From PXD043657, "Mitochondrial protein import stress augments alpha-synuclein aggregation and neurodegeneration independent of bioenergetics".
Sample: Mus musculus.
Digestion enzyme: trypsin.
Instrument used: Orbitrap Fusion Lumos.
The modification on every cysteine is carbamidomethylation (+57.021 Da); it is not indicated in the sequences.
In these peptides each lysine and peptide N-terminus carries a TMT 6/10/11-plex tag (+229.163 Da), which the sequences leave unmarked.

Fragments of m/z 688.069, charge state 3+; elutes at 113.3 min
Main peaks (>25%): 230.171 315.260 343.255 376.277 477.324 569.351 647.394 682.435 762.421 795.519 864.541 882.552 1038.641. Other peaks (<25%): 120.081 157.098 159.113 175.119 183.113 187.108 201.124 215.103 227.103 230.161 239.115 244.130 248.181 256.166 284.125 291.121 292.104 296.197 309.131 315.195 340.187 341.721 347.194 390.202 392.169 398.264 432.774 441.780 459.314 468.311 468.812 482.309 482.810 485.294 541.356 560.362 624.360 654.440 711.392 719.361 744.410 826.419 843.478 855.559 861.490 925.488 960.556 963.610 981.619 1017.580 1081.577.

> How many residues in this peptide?
A total of 15 residues.

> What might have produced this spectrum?
IPELLSVGVVDSM(+15.99)TK [0.99]

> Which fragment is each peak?
- b4+, 682.435
- b1+, 343.255
- whole tag, 230.171
- b3+, 569.351
- y1+, 376.277
- y5-CH4SO+, 762.421
- y2+, 477.324
- b6-H2O+, 864.541
- b6+, 882.552
- b5+, 795.519
- y4-CH4SO+, 647.394
- b8+, 1038.641
- a1+, 315.260
- y6-CH4SO+, 861.490
- y5+, 826.419
- y4+, 711.392
- internal SV, 187.108
- y3-CH4SO+, 560.362
- internal SVG, 244.130
- internal LS-H2O, 183.113
- y2-H2O+, 459.314
- internal SV-CO, 159.113
- y8-CH4SO+, 1017.580
- internal PE, 227.103
- a4+, 654.440
- internal VG, 157.098
- y6+, 925.488
- a3+, 541.356
- y3+, 624.360
- internal PEL, 340.187
- b7+, 981.619
- y7-CH4SO+, 960.556
- y8+, 1081.577
- b7-H2O+, 963.610
- internal VD, 215.103
- internal LS, 201.124
- y4-H2O++, 347.194
- y2-H2O++, 230.161
- internal VGV, 256.166

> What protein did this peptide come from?
Leukocyte elastase inhibitor A (Serpinb1a, Q9D154), residues 144 to 158.

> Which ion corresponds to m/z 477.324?
m/z 477.324 is y2+: the last 2 residues (TK), charge 1+.